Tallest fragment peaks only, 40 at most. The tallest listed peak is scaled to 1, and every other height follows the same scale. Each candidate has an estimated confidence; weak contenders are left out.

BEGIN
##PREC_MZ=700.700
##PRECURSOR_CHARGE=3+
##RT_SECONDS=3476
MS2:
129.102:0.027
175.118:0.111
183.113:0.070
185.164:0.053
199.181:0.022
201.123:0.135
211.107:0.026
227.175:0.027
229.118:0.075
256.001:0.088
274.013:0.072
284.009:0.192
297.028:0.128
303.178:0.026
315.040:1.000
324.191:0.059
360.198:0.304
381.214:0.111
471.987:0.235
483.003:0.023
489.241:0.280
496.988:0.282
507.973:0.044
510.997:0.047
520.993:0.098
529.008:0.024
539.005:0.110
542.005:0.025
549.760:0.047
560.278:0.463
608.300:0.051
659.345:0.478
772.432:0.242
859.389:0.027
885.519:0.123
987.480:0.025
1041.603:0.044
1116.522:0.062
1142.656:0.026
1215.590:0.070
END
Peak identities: 175.118: y1, 199.181: internal LL-CO, 201.123: a2, 211.107: b2-H2O, 227.175: internal LL, 229.118: b2, 303.178: y2, 324.191: b3-H2O, 360.198: y3, 381.214: b4-H2O, 489.241: y4, 560.278: y5, 659.345: y6, 772.432: y7, 859.389: b8, 885.519: y8, 1041.603: y10, 1116.522: b11, 1142.656: y11, 1215.590: b12
Top hit: EVIGMEAEVTGVLLVAEGQR (very high, 99%)
Matched intensity: 51%
Backbone bonds with an ion: 13 of 19
Source protein: RUN and FYVE domain-containing protein 4 (RUFY4, Q6ZNE9)
Position in protein: 308-327
Protein's organism: Homo sapiens
Measured neutral mass: 2099.078 Da
Stretches of unproven order: E1-V2, I3-E8

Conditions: Taxonomy: Homo sapiens. The digest was prepared with trypsin. MS2 fragmentation method: HCD.